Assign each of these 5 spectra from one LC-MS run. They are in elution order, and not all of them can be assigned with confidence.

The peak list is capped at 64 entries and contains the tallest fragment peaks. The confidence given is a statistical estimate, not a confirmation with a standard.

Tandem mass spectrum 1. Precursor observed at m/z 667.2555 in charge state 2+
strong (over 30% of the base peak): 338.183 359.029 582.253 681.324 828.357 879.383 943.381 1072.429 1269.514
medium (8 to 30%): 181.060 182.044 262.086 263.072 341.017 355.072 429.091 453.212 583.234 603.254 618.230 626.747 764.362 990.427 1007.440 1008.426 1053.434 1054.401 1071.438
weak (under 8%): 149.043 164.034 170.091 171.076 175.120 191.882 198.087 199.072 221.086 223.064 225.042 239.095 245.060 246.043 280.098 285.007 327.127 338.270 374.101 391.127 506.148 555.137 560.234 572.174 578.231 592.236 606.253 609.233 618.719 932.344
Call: not identified

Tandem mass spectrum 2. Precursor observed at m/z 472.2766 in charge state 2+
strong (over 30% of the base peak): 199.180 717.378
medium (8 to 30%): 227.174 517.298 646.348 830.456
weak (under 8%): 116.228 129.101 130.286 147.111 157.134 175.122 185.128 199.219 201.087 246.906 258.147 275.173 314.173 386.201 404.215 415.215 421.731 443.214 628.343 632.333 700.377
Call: IIAEIEQK, 0.99
Ion assignments: y1 (147.111), y2 (275.173), y3 (404.215), y4 (517.298), y5 (646.348), y6 (717.378), y7 (830.456), b2 (227.174), y1-H2O (129.101), y2-NH3 (258.147), y3-H2O (386.201), a2 (199.180), int IA-CO (157.134), int IA (185.128), int AE (201.087), int IAE (314.173), int AEIE (443.214)

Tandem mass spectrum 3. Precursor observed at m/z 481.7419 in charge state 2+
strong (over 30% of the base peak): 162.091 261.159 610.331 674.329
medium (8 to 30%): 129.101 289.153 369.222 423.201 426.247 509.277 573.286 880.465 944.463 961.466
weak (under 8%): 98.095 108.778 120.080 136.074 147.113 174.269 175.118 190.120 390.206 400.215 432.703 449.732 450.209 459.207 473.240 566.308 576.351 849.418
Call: none found

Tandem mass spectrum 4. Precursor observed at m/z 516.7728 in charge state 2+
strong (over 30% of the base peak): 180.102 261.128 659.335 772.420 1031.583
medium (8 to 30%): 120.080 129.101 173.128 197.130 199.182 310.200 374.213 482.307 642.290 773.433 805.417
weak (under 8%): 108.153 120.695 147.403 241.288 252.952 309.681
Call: LM(ox)LPVSDNK, 0.55
Ion assignments: y6 (659.335), y7 (772.420), b2 (261.128), b3 (374.213), y1-H2O (129.101), b2-CH4SO (197.130)

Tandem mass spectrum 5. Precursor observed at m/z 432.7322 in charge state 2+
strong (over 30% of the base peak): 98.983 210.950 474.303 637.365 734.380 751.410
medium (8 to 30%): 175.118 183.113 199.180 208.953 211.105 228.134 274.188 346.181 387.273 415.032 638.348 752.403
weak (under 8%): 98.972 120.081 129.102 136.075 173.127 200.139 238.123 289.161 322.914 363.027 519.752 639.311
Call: (ac)-ANYTVVR, 0.90
Ion assignments: y1 (175.118), y2 (274.188), y4 (474.303), y5 (637.365), y6 (751.410), y6-NH3 (734.380), immonium Y (136.075)

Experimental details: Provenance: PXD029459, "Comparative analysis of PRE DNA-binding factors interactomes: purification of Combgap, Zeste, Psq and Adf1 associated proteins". In terms of species, the sample is from Drosophila melanogaster. Sample details: strain: S2 cells; material: nuclear extract; extract: immunoprecipitation eluate. The digesting enzyme was trypsin. The mass spectrometer was Orbitrap Fusion Lumos.